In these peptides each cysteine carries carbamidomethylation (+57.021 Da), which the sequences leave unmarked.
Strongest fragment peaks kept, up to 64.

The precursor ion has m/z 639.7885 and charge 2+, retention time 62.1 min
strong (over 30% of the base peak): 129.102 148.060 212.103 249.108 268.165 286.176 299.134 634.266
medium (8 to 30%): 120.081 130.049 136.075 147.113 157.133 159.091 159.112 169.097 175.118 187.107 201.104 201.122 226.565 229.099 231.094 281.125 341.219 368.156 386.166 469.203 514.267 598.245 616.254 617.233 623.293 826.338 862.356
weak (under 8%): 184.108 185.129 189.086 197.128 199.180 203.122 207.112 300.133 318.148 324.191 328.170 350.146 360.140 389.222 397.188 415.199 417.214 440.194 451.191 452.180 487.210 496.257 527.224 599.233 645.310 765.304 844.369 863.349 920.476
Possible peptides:
1) VSVMPMPNSSTE - 99%
Explained intensity: 67%; Organism: Fervidobacterium pennivorans; Precursor neutral mass: 1277.562 Da; Cleavage: one end was not made by the enzyme
Assigned peaks:
  130.049 y1-H2O
  148.060 y1
  159.112 a2
  169.097 b2-H2O
  184.108 internal PN-CO
  187.107 b2
  189.086 internal ST
  201.104 internal MP-CO
  212.103 internal PN
  229.099 internal MP
  231.094 y2-H2O
  249.108 y2
  268.165 b3-H2O
  281.125 internal PNS-H2O
  286.176 b3
  299.134 internal PNS
  318.148 internal SVM
  328.170 internal VMP
  360.140 internal MPM
  386.166 internal PNSS
  389.222 a4
  415.199 internal SVMP
  417.214 b4
  440.194 internal PMPN
  487.210 internal PNSST
  496.257 b5-H2O
  514.267 b5
  527.224 internal PMPNS
  616.254 y6-H2O
  617.233 y6-NH3
  634.266 y6
  645.310 b6
  765.304 y7
  862.356 y8

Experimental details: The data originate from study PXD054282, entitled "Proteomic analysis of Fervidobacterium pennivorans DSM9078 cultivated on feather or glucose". The sample under study is from Fervidobacterium pennivorans DSM 9078. Conditions of this sample: strain: DSM 9078; genome: CP003260. Digestion protease: trypsin. The spectra were recorded on Orbitrap Exploris 480.